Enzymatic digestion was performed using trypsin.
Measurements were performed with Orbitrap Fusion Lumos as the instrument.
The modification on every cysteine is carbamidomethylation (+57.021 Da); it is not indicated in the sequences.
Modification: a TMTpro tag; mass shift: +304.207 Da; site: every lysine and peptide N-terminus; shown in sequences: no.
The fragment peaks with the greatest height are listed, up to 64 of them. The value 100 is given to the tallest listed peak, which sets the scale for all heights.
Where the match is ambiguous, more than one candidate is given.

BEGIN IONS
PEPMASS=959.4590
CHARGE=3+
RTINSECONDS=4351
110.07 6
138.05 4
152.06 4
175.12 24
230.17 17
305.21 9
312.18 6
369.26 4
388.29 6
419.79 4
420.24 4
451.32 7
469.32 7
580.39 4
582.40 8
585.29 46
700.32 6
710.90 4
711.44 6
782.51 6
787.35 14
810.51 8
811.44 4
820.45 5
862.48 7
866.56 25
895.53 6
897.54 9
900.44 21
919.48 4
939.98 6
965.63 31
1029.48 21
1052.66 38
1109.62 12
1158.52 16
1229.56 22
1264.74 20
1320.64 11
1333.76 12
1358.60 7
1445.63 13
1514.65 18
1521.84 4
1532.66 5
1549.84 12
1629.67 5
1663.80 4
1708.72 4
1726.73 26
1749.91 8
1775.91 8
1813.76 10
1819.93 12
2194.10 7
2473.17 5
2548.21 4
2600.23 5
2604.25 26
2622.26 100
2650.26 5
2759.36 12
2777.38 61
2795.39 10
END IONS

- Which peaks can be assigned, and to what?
  175.12 → y1
312.18 → y2
585.29 → y4
700.32 → y5
787.35 → y6
900.44 → y7
1029.48 → y8
1158.52 → y9
1229.56 → y10
1358.60 → y11
1445.63 → y12
369.26 → b1^2
866.56 → b2
965.63 → b3
1052.66 → b4
1264.74 → b6
1514.65 → y13-H3PO4
1629.67 → y14-H3PO4
1726.73 → y15-H3PO4
1813.76 → y16-H3PO4
1333.76 → b7-H3PO4
710.90 → b8-H3PO4^2
1549.84 → b9-H3PO4
1749.91 → b11-H3PO4
939.98 → b12-H3PO4^2
2194.10 → b15-H3PO4
110.07 → immonium H
305.21 → intact tag

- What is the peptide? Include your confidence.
  KEVSPDS(ph)SEAEELSDCLHR
Match probability: 95%
Runners-up: none in contention

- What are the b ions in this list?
  b1, b2, b3, b4 and b6.

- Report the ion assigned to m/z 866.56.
  The peak at m/z 866.56 belongs to b2, i.e. the first 2 residues (KE), charge 1+.

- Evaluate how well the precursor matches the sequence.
  The calculated m/z equals 959.4591; accordingly, the error equals -0.2 ppm.

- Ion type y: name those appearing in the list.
  y1, y2, y4, y5, y6, y7, y8, y9, y10, y11 and y12.